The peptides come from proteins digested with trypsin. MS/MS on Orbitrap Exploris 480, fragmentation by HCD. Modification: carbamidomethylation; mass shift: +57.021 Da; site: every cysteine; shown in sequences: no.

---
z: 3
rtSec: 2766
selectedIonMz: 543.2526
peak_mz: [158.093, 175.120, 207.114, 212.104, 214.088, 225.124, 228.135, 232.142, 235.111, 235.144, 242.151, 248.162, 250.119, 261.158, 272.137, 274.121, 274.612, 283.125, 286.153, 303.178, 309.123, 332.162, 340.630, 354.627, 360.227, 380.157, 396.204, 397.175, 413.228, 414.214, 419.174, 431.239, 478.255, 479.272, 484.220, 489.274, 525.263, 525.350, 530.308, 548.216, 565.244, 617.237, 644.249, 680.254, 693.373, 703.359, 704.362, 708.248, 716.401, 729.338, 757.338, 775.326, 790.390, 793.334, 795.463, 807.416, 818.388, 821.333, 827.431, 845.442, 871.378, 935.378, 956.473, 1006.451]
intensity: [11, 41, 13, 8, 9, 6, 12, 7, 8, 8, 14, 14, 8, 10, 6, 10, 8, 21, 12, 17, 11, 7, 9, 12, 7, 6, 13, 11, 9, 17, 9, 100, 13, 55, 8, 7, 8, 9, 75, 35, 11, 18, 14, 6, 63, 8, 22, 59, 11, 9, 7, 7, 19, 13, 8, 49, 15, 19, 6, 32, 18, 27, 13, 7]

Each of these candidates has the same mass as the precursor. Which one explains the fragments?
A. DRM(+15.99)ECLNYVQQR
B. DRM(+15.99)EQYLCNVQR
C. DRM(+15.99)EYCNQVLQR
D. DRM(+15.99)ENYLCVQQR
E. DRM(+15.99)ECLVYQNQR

Choice A, DRM(+15.99)ECLNYVQQR.

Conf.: 99%
Identified fragments:
- 175.120: y1
- 303.178: y2
- 431.239: y3
- 530.308: y4
- 693.373: y5
- 807.416: y6
- 272.137: b2
- 419.174: b3
- 548.216: b4
- 274.612: b4++
- 708.248: b5
- 354.627: b5++
- 821.333: b6
- 935.378: b7
- 158.093: y1-NH3
- 286.153: y2-NH3
- 413.228: y3-H2O
- 414.214: y3-NH3
- 790.390: y6-NH3
- 484.220: b4-CH4SO
- 644.249: b5-CH4SO
- 757.338: b6-CH4SO
- 871.378: b7-CH4SO
- 680.254: a5
- 793.334: a6
- 228.135: int LN